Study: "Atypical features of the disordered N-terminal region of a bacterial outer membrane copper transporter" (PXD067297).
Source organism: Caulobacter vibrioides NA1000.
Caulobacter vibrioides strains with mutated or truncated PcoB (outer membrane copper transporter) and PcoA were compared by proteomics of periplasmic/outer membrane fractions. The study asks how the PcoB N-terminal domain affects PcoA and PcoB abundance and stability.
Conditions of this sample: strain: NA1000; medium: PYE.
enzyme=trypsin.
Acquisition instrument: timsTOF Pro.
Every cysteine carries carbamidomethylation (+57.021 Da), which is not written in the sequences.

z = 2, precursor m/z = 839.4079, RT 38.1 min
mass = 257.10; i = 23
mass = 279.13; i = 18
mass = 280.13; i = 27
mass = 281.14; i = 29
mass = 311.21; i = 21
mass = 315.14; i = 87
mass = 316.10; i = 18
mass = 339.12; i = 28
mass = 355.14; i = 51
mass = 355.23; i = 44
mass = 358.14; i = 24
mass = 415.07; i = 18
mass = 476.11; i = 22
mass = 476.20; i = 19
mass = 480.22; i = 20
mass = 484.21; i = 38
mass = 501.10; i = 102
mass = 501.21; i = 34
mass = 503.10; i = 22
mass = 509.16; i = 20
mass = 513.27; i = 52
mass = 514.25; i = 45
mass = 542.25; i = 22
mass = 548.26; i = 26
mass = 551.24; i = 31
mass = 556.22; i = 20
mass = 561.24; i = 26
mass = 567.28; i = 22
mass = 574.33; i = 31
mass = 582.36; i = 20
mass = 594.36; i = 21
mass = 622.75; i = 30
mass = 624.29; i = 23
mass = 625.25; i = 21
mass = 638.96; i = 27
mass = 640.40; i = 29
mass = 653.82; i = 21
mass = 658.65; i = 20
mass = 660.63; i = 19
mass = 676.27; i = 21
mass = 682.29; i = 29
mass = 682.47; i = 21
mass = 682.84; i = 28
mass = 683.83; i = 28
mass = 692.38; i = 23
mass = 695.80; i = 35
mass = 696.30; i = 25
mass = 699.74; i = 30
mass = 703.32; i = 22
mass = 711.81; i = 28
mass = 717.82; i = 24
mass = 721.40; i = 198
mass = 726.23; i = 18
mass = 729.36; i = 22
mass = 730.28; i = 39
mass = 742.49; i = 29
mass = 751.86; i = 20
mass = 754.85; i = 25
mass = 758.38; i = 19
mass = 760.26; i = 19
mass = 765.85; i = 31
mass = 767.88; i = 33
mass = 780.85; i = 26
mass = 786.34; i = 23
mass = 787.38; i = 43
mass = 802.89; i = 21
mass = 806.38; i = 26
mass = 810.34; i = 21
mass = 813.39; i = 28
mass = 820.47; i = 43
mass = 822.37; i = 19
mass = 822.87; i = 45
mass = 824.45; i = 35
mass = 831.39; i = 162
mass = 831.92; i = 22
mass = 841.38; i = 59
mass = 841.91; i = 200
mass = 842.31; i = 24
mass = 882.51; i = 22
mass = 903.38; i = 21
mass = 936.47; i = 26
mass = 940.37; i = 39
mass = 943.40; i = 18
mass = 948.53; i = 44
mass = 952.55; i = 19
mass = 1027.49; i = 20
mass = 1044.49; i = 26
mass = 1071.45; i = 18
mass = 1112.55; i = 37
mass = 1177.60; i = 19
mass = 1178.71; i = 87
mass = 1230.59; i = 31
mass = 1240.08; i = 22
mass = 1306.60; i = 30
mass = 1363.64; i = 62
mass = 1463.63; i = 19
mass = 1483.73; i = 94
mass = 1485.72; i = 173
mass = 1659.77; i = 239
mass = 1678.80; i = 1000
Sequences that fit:
1. WQGEGGDQVFANLTR [80%]
Identified fragments:
315.14	b2+
355.14	b3-NH3+
501.21	b4+
574.33	y5+
653.82	y12++
721.40	y6+
730.28	b7+
820.47	y7+
940.37	b9-NH3+
948.53	y8+
1177.60	y11+
1363.64	y13+